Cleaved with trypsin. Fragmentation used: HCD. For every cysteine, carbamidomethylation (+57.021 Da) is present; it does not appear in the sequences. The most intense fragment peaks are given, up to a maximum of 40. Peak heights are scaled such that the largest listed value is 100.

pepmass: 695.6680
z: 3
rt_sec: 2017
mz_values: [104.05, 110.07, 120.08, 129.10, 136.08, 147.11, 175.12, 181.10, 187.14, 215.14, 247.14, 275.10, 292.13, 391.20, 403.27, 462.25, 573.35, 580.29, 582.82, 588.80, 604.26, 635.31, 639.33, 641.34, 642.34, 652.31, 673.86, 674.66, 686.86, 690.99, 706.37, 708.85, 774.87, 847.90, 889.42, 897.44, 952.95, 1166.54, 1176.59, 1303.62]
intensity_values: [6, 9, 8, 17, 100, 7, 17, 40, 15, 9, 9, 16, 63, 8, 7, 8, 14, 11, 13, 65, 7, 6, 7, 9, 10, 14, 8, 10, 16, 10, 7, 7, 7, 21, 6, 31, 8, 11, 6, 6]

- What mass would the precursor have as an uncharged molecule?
  A neutral mass of 2083.982 Da follows from (m/z − 1.00728) × 3.

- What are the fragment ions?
  104.05 immonium M
110.07 immonium H
120.08 immonium F
129.10 y1-H2O
136.08 immonium Y
147.11 y1
247.14 internal VF
275.10 b2-NH3
292.13 b2
391.20 b3
403.27 y3
652.31 y11++
706.37 y6
708.85 y12++
847.90 y14++
897.44 y15++
952.95 y16-NH3++
1166.54 y10
1303.62 y11

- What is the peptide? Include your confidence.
  YQVFMLHSNMQTSDQKK (confidence 0.99)